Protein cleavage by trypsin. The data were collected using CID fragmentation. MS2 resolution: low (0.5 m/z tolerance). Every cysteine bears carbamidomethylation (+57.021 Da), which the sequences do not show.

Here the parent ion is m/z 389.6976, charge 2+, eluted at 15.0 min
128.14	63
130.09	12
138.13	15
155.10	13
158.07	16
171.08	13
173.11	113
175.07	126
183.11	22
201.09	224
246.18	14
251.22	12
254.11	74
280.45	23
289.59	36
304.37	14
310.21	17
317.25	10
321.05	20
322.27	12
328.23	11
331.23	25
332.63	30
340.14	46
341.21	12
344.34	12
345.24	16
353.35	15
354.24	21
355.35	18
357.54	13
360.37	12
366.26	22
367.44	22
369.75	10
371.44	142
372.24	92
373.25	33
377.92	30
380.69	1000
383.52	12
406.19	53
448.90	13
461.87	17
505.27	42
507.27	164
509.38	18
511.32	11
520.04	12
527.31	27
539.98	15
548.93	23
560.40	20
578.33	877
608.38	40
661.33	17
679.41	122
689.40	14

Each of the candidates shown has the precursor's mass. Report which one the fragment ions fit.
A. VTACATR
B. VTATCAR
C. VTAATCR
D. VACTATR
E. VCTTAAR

(B)

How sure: almost certain
Labelled peaks:
ion	m/z
a2	173.11
y1	175.07
b2-H2O	183.11
b2	201.09
y5^2	289.59
y6-H2O^2	331.23
y6^2	340.14
b4	373.25
precursor-H2O^2	380.69
y3	406.19
a5	505.27
y4	507.27
y5	578.33
y6	679.41